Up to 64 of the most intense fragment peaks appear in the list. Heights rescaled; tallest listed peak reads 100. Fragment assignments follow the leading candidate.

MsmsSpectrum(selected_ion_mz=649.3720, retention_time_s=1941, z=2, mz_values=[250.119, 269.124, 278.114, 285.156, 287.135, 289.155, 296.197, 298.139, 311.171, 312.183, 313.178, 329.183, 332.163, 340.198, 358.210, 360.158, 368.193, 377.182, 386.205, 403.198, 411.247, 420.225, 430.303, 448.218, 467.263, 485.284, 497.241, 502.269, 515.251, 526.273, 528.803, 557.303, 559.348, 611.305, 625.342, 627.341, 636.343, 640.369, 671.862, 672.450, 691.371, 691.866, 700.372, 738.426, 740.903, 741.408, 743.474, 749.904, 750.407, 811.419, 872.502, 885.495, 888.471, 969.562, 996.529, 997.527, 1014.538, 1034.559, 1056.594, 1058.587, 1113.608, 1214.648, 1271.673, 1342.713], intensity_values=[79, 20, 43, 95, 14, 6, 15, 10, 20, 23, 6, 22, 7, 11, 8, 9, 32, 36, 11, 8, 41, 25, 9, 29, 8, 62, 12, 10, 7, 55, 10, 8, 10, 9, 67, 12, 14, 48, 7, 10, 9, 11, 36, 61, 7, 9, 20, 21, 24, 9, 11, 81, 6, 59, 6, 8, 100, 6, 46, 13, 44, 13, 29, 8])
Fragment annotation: {"430.303": "y4", "559.348": "y5", "743.474": "y7", "872.502": "y8", "969.562": "y9", "485.284": "y9 2+", "1056.594": "y10", "528.803": "y10 2+", "329.183": "b3", "311.171": "b3-H2O", "1034.559": "b10-H2O", "640.369": "precursor-H2O 2+", "298.139": "int. PEA", "611.305": "int. PEALEA"}
Best candidate: QLSPEALEALVK, probability 0.99
Calculated monoisotopic mass: 1296.7289 Da
Matched intensity: 22%
Bonds covered: 6 of 11
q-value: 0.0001
From protein: Hydrolase, alpha/beta fold family (MXAN_0158, Q1DFY2)
Precursor neutral mass: 1296.729 Da
Order not fixed by the main ion series: Q1-L2, A6-L7, A9-K12

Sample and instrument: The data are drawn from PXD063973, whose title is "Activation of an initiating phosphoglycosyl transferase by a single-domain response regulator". Sample origin: Myxococcus xanthus DK 1622. Digested with trypsin. These are HCD spectra acquired on Orbitrap Exploris 480.